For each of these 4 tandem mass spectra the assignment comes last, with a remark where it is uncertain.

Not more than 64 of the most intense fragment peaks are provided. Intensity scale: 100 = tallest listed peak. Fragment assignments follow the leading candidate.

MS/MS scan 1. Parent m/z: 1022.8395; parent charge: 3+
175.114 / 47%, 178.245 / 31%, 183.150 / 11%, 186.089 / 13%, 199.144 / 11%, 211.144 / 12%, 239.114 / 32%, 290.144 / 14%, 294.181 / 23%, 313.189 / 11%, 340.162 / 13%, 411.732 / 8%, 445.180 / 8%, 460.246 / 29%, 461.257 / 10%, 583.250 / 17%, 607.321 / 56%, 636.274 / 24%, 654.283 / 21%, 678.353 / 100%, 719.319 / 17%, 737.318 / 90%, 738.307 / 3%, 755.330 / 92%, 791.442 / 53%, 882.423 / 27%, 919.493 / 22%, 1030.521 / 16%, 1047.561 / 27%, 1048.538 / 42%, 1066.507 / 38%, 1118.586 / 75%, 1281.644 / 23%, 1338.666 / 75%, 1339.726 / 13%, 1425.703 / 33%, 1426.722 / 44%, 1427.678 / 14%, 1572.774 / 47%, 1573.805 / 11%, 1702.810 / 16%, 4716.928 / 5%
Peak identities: 290.144 y(2) | 460.246 y(4) | 607.321 y(5) | 678.353 y(6) | 791.442 y(7) | 919.493 y(8) | 1339.726 y(12) | 1426.722 y(13) | 1573.805 y(14) | 1702.810 y(15) | 239.114 b(2) | 340.162 b(3) | 583.250 b(5) | 654.283 b(6) | 755.330 b(7) | 1066.507 b(10) | 636.274 b(6)-H2O | 737.318 b(7)-H2O | 738.307 b(7)-NH3 | 183.150 int PL-CO | 186.089 int GQ | 211.144 int PL | 313.189 int QIA
Potential peptides:
1) THTQDATPLTLGQEFSGYVTQIAFGIDR	99%
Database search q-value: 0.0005; Stretches of unproven order: T1-H2, Q4-D5, P8-T10, L11-Q13, G17-T20, G25-I26, D27-R28

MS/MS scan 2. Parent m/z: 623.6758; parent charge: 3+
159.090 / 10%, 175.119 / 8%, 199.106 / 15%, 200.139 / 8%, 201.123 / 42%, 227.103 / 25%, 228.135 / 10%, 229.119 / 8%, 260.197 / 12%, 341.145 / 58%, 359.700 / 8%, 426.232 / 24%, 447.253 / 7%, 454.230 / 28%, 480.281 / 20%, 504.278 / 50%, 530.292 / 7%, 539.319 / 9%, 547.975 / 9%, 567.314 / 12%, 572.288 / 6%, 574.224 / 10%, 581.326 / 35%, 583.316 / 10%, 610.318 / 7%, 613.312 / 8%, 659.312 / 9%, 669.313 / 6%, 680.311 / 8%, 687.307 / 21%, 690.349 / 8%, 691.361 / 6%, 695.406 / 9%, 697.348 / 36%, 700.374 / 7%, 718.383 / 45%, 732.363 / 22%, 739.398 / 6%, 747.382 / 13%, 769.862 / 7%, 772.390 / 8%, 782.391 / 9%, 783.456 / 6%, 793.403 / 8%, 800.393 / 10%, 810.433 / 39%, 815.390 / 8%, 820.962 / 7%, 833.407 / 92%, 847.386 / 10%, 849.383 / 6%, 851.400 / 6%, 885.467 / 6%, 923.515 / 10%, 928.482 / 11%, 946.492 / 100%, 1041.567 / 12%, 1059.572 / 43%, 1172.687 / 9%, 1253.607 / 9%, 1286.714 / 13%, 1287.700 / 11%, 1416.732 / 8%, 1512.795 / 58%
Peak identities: 260.197 y(2) | 480.281 y(4) | 581.326 y(5) | 718.383 y(6) | 359.700 y(6)++ | 833.407 y(7) | 946.492 y(8) | 1059.572 y(9) | 530.292 y(9)++ | 1172.687 y(10) | 1286.714 y(11) | 1512.795 y(13) | 820.962 y(14)++ | 229.119 b(2) | 583.316 b(5) | 697.348 b(6) | 810.433 b(7) | 923.515 b(8) | 700.374 y(6)-H2O | 815.390 y(7)-H2O | 928.482 y(8)-H2O | 1041.567 y(9)-H2O | 793.403 b(7)-NH3 | 567.314 b(10)-H2O++ | 201.123 a(2) | 199.106 int PE-CO | 200.139 int NI-CO | 227.103 int PE | 228.135 int NI | 341.145 int PEN | 454.230 int PENI
Potential peptides:
1) DLKPENILIDHTGYLK	50%
2) DLKPENILLDHTGYIK	50%
These differ only by I and L, which have the same mass.

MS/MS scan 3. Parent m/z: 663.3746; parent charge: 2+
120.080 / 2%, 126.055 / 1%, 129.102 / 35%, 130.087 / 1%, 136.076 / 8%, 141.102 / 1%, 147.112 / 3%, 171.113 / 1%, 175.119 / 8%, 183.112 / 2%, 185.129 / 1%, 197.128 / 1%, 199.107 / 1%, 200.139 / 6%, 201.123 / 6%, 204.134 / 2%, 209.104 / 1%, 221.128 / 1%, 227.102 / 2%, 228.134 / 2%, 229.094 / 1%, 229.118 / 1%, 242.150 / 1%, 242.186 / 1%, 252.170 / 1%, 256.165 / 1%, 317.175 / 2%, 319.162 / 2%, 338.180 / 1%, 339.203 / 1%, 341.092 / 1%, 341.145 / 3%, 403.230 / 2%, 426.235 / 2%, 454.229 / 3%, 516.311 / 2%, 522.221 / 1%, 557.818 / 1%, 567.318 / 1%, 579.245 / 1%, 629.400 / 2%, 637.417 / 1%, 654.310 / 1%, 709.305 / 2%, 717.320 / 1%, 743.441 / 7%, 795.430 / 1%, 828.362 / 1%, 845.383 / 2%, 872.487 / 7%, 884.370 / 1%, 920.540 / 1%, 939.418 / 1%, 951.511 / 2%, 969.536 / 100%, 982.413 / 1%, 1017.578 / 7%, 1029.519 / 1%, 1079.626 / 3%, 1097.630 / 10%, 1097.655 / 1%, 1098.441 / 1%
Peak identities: 175.119 y(1) | 403.230 y(3) | 516.311 y(4) | 629.400 y(5) | 743.441 y(6) | 872.487 y(7) | 969.536 y(8) | 1097.630 y(9) | 229.118 b(2) | 1079.626 y(9)-H2O | 339.203 b(3)-H2O | 567.318 b(10)-H2O++ | 201.123 a(2) | 199.107 int PE-CO | 200.139 int NL-CO | 227.102 int PE | 228.134 int NL | 242.186 int LK | 341.145 int PEN | 454.229 int PENL
Potential peptides:
1) DLKPENLLLDR	99%
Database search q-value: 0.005; Source protein: Protein kinase domain-containing protein (g.33087, A0A1B6FFS0); Stretches of unproven order: D1-L2, L9-D10

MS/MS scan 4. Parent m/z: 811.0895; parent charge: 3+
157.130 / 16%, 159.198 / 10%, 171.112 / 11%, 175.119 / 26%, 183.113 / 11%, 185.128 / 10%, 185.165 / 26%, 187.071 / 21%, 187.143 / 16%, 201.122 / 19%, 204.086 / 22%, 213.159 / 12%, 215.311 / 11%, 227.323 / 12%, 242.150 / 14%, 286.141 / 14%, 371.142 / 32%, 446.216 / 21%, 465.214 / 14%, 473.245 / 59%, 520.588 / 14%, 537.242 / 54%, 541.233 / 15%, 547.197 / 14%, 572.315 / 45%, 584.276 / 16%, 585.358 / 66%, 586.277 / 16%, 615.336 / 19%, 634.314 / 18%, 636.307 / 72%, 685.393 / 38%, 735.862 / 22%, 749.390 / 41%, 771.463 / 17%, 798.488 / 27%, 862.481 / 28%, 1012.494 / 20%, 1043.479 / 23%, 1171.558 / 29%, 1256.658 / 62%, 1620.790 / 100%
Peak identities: 175.119 y(1) | 537.242 y(5) | 636.307 y(6) | 749.390 y(7) | 862.481 y(8) | 185.128 b(2) | 1171.558 b(11) | 586.277 b(11)++ | 735.862 b(14)++ | 473.245 y(5)-CH4SO | 572.315 y(6)-CH4SO | 634.314 b(12)-NH3++ | 286.141 int DIG
Potential peptides:
1) ALQDAEVSKNDIGEVLLVGGM[+15.9949]TR	90%
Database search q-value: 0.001; Source protein: Heat shock 70 kDa protein cognate 5 (g.26036, A0A1B6FSQ0); Stretches of unproven order: A1-L2, Q3-D11, I12-E14, G19-T22

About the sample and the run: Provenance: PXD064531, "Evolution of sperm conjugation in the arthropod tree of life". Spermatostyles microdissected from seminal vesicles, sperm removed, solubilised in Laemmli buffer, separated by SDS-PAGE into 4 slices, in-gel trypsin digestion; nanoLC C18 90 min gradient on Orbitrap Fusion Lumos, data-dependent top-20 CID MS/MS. Digestion of the proteins employed trypsin. Mass spectrometer: Orbitrap Fusion Lumos.